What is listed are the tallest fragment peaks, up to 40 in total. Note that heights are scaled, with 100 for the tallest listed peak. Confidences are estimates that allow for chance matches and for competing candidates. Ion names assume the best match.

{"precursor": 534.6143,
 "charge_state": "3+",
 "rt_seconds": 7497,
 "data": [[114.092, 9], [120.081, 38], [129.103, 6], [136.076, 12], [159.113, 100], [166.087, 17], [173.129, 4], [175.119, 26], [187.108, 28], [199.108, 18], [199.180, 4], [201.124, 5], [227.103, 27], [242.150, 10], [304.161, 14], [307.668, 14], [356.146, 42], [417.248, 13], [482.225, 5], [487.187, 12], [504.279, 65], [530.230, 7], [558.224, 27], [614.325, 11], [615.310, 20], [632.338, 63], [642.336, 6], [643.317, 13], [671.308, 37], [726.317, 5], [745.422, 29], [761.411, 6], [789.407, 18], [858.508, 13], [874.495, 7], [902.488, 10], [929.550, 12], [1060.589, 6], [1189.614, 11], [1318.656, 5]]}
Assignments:
m/z 159.113: a2
m/z 173.129: internal SL-CO
m/z 175.119: y1
m/z 187.108: b2
m/z 199.108: internal PE-CO
m/z 201.124: internal SL
m/z 227.103: internal PE
m/z 242.150: internal LQ
m/z 304.161: y2
m/z 307.668: y5-H2O++
m/z 356.146: internal PEE
m/z 417.248: y3
m/z 487.187: internal PEEM
m/z 504.279: y4
m/z 558.224: internal PEEMA
m/z 614.325: y5-H2O
m/z 615.310: y5-NH3
m/z 632.338: y5
m/z 671.308: internal PEEMAL
m/z 726.317: b7-H2O
m/z 745.422: y6
m/z 858.508: y7
m/z 929.550: y8
m/z 1060.589: y9
m/z 1189.614: y10
m/z 1318.656: y11
Plausible peptides:
  SVPEEMALLQSLER (confidence 0.99)
Modifications: none | Molecular formula: C68H116N18O24S | Calculated mass: 1600.8131 Da | Backbone bonds with an ion: 12 of 13 | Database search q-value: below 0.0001 | Protein match: Leucine-rich repeat-containing protein 40 (Lrrc40, Q9CRC8) | Observed mass: 1600.821 Da

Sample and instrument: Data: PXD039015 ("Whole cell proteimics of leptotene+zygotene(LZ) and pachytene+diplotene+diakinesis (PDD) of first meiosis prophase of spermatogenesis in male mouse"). The material is from Mus musculus. Protease for the digest: trypsin. Instrument: Q Exactive Plus (fragmentation by HCD).